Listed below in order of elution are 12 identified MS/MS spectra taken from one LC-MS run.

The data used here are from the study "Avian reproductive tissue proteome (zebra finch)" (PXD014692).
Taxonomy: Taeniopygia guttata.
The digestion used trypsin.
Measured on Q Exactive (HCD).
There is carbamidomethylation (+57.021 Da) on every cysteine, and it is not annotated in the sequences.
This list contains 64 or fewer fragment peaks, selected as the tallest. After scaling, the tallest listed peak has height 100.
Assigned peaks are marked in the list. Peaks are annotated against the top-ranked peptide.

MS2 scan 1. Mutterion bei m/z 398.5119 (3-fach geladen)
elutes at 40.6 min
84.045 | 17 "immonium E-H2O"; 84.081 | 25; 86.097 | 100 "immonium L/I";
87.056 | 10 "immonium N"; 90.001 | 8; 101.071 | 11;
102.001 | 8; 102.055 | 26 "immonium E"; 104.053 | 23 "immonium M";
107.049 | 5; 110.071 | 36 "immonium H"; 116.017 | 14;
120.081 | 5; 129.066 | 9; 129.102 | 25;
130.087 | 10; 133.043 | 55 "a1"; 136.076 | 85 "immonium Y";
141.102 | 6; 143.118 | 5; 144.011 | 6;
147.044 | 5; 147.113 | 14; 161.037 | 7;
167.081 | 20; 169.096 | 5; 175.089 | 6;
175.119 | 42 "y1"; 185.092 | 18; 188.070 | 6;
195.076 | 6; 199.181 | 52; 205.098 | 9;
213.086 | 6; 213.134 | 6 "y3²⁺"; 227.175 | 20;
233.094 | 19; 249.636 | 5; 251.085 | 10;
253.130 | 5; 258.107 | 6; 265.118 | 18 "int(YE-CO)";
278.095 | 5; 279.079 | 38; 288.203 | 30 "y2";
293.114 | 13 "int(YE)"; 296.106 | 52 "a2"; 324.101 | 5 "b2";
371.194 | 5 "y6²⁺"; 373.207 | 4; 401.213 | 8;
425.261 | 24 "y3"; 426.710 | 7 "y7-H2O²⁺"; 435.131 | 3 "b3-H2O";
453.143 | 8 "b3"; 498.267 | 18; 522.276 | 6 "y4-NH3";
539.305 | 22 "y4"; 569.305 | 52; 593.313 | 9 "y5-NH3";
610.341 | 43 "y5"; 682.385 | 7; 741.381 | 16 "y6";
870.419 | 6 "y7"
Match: CYEMANHLR
Posterior probability: 99%
Theoretical neutral mass: 1192.5117 Da; Protein: Profilin (PFN1, A0A674GL26); Residues: 128-136; Measured neutral mass: 1192.514 Da

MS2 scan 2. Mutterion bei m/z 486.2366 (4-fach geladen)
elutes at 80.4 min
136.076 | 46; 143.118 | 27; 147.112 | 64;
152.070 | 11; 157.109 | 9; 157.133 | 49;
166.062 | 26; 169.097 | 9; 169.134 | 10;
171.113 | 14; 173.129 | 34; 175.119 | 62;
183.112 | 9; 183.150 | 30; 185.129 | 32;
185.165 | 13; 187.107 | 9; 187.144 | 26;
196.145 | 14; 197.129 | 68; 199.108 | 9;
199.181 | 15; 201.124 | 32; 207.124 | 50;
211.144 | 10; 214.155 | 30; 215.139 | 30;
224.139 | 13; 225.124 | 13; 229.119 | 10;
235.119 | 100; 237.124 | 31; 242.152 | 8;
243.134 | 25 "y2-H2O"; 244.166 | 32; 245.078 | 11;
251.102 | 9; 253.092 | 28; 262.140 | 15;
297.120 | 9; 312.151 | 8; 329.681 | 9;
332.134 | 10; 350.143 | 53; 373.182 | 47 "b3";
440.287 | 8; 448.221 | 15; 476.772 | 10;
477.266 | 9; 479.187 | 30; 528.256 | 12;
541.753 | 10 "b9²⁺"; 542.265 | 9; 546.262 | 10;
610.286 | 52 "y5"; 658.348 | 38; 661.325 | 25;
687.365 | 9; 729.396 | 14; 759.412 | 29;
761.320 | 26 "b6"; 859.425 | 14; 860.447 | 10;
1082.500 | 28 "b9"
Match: RTDLCDHALHIPHDEL
Posterior probability: 90%
Theoretical neutral mass: 1940.9163 Da; Protein: Saposin B-type domain-containing protein (CNPY2, A0A674G7R3); Residues: 456-471; Measured neutral mass: 1940.917 Da

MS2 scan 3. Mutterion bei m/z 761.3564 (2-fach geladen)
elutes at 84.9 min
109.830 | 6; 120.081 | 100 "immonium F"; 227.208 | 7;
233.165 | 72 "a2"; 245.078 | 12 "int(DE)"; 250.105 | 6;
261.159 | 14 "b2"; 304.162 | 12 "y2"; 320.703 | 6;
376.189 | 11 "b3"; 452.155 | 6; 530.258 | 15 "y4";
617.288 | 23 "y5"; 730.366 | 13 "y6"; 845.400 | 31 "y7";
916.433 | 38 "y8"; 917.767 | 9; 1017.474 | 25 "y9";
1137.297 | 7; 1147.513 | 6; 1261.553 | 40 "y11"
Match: FLDETADLSPEER
Posterior probability: 99%
Theoretical neutral mass: 1520.6995 Da; Measured neutral mass: 1520.698 Da

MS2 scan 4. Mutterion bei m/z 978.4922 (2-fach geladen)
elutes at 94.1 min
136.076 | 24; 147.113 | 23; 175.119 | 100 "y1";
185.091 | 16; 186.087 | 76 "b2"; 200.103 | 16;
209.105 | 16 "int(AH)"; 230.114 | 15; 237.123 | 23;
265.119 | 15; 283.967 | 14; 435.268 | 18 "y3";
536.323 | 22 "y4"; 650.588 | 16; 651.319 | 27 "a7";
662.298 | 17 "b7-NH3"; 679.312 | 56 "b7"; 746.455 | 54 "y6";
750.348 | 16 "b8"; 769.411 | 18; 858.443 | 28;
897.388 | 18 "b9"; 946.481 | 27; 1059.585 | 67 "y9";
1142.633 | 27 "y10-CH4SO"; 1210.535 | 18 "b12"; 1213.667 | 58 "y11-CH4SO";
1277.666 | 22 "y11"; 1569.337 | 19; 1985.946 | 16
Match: ANIGDAHAM[Oxidation]GQQPITFLR
Posterior probability: 90%
Theoretical neutral mass: 1954.9683 Da; Measured neutral mass: 1954.970 Da

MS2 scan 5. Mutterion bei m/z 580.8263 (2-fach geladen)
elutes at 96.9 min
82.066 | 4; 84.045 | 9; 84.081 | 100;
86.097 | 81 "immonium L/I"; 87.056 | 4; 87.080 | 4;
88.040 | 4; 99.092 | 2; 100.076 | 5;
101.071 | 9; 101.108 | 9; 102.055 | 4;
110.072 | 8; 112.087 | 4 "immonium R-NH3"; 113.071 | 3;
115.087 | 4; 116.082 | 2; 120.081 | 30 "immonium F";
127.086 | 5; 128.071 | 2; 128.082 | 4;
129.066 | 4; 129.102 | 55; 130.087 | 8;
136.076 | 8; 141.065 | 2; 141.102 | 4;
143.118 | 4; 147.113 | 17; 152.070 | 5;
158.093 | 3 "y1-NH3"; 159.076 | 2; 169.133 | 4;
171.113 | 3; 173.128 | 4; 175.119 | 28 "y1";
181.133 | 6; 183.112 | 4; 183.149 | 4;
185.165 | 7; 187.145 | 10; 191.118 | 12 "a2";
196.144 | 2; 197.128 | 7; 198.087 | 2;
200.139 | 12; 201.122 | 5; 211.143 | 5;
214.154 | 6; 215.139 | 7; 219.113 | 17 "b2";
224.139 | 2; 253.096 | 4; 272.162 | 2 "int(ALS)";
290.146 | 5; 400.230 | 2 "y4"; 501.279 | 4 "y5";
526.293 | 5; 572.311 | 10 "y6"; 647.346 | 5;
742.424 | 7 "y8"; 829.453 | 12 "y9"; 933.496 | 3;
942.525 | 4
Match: FALSGIATPGAR
Posterior probability: 99%
Theoretical neutral mass: 1159.6350 Da; Protein: Apolipoprotein B (APOB, A0A674HR54); Residues: 830-841; Measured neutral mass: 1159.638 Da

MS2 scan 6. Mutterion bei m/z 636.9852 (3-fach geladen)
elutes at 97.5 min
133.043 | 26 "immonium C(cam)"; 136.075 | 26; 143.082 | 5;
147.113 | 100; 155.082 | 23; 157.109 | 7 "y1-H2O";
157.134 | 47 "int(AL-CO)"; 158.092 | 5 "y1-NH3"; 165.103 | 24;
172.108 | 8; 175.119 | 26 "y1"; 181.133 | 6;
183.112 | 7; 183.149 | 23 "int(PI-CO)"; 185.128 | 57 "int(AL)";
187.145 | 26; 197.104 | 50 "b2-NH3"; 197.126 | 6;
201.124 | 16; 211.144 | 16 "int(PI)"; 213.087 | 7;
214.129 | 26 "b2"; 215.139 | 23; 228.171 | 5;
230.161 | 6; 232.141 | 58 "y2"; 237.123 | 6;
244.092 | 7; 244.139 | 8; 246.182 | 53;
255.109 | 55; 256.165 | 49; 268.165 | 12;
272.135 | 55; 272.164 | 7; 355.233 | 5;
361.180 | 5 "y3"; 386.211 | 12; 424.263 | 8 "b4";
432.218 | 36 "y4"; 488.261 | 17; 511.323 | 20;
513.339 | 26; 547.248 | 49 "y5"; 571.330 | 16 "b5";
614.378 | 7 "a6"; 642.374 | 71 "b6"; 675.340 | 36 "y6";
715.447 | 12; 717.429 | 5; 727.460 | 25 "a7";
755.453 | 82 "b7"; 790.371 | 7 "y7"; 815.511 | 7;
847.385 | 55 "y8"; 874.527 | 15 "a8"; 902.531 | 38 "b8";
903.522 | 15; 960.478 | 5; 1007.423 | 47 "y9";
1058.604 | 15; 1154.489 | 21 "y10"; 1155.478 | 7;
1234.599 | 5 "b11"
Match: GRPIFALFCGDKDAEGR
Posterior probability: 99%
Theoretical neutral mass: 1907.9312 Da; Protein: Thioredoxin domain-containing protein 17 (B5G017); Residues: 23-39; Measured neutral mass: 1907.934 Da

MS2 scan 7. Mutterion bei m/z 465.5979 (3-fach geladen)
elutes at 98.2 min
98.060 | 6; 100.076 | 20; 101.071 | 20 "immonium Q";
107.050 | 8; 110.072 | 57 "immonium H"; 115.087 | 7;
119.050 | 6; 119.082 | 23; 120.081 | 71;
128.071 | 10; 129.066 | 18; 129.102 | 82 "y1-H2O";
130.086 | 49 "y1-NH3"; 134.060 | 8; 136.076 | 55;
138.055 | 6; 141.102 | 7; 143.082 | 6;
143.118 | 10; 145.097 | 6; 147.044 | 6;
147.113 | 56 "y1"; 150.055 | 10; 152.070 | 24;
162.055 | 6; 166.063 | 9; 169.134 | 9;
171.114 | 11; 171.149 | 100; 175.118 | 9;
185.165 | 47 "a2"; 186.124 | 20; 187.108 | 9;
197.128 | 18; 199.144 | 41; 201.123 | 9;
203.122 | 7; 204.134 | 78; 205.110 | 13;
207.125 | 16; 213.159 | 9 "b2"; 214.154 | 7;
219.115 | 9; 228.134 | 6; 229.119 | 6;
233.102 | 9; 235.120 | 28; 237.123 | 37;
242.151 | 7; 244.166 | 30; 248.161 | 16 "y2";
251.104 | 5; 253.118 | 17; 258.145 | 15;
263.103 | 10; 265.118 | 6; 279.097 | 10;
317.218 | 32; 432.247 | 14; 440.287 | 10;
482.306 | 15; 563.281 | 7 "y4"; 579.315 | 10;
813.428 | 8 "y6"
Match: LVQLQHLWETK
Posterior probability: 99%
Theoretical neutral mass: 1393.7718 Da; Protein: Solute carrier family 66 member 3 (A0A674H3X6); Residues: 106-116; Measured neutral mass: 1393.772 Da

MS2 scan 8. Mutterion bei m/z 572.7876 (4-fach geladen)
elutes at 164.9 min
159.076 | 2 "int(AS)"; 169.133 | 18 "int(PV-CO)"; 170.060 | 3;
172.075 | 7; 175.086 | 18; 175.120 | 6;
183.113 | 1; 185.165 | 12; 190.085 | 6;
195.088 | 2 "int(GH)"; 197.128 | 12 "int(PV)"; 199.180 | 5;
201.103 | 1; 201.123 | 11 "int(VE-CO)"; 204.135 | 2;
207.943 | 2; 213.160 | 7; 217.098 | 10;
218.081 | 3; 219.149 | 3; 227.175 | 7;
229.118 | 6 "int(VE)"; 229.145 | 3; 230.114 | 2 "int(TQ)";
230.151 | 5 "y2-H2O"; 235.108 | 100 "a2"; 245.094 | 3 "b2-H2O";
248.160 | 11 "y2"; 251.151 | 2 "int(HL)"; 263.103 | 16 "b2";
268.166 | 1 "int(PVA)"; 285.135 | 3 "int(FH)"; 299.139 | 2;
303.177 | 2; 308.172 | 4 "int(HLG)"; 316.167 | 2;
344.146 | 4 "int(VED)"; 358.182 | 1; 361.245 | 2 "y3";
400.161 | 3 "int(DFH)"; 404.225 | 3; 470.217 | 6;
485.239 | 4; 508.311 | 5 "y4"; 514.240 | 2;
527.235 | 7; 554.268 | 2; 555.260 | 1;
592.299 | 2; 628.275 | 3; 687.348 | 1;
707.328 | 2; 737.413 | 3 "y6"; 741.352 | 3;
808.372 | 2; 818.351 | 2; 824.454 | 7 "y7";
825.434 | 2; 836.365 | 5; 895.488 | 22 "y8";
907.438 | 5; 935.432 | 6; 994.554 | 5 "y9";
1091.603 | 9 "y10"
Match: DFVEDFHLGHPVASTQFLTK
Posterior probability: 90%
Theoretical neutral mass: 2287.1273 Da; Protein: Phosphatidylethanolamine binding protein 4 (PEBP4, A0A674H8G1); Residues: 212-231; Measured neutral mass: 2287.121 Da

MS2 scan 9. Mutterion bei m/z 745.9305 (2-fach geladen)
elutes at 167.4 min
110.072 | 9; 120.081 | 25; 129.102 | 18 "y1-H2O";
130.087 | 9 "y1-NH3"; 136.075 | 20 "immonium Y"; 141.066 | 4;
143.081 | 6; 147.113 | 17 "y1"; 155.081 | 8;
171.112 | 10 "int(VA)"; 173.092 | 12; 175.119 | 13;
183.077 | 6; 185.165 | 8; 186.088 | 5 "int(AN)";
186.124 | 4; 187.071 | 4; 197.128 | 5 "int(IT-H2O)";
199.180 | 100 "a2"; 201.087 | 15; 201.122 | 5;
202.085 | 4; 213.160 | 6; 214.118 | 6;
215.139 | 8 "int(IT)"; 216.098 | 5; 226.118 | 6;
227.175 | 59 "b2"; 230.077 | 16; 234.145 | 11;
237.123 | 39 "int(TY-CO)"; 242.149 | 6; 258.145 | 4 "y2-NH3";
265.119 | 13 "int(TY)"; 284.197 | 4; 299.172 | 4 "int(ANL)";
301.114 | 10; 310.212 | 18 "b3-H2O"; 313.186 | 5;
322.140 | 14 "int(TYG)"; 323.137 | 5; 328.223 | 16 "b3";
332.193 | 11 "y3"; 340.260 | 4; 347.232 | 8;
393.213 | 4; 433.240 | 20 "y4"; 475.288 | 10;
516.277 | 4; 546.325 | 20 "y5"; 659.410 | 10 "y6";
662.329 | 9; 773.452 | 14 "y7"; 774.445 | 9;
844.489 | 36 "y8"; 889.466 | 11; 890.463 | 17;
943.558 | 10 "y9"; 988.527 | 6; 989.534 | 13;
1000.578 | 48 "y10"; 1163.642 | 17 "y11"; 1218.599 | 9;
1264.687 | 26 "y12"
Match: LITYGVANLLTGQK
Posterior probability: 99%
Theoretical neutral mass: 1489.8504 Da; Protein: Vesicle amine transport 1 (VAT1, A0A674GUJ8); Residues: 296-309; Measured neutral mass: 1489.846 Da

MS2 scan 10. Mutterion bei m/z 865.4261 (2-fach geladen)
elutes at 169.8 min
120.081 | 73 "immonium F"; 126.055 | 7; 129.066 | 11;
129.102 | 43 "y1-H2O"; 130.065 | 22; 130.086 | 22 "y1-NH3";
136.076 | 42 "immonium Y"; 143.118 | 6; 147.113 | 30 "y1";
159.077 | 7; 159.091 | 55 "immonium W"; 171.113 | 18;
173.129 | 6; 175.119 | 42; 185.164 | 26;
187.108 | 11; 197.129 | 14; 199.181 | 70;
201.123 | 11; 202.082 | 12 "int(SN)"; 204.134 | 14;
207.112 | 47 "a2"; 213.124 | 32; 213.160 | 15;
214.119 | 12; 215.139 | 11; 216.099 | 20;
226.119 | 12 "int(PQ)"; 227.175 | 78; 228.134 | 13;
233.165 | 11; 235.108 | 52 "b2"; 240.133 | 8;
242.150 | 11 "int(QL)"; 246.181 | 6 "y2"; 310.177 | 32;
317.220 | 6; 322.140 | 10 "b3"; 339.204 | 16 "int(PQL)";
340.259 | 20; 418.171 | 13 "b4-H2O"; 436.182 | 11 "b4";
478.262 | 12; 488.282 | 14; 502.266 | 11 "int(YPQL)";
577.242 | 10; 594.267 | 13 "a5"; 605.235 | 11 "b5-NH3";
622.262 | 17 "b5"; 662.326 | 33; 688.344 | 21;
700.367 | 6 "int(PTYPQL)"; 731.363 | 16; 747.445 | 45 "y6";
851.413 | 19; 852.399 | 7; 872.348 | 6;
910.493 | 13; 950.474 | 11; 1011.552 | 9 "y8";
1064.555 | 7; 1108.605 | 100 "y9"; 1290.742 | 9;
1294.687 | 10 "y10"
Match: SFSNWPTYPQLYVK
Posterior probability: 90%
Theoretical neutral mass: 1728.8512 Da; Measured neutral mass: 1728.838 Da

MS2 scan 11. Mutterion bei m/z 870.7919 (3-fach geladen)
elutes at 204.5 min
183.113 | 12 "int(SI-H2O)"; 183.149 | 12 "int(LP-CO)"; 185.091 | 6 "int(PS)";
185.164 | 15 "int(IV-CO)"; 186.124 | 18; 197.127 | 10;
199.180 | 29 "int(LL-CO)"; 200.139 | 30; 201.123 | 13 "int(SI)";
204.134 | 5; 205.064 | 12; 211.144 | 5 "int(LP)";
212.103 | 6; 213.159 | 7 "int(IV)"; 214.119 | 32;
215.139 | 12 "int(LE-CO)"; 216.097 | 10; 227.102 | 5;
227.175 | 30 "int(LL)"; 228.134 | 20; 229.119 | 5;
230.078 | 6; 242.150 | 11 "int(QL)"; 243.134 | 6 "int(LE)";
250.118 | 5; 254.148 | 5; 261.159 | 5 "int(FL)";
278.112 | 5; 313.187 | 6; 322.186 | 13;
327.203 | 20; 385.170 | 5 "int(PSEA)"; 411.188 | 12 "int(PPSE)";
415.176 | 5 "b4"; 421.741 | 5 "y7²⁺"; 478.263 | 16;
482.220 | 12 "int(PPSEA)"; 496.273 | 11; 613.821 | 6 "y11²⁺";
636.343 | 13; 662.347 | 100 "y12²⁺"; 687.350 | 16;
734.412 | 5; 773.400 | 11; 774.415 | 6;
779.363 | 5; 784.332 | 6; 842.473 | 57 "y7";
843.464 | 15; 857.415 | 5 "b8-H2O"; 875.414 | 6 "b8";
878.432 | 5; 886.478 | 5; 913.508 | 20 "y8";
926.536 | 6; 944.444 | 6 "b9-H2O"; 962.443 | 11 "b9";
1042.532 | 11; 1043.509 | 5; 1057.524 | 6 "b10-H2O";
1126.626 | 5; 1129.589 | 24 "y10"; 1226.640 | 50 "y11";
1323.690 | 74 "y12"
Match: GLEDFLEASIVLPPSEAPSEQLLR
Posterior probability: 90%
Theoretical neutral mass: 2609.3588 Da; Protein: Anion exchange protein (SLC4A1, A0A674GI78); Residues: 365-388; Measured neutral mass: 2609.354 Da

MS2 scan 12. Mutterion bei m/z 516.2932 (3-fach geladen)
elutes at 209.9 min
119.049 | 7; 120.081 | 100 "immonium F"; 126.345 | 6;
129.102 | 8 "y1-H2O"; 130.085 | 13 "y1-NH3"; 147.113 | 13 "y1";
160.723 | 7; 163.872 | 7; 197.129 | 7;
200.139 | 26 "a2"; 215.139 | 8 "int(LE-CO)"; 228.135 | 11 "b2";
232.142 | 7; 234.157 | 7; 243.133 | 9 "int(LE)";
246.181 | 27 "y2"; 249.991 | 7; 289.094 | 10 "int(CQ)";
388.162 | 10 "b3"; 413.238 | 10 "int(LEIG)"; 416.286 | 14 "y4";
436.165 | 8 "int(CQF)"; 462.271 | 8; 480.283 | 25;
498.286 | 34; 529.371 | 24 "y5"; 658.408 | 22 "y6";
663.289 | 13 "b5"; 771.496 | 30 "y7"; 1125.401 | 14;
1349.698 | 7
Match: NICQFLLEIGIVK
Posterior probability: 99%
Theoretical neutral mass: 1545.8589 Da; Protein: Eukaryotic translation initiation factor 1B (EIF1B, A0A674HG50); Residues: 92-104; Measured neutral mass: 1545.858 Da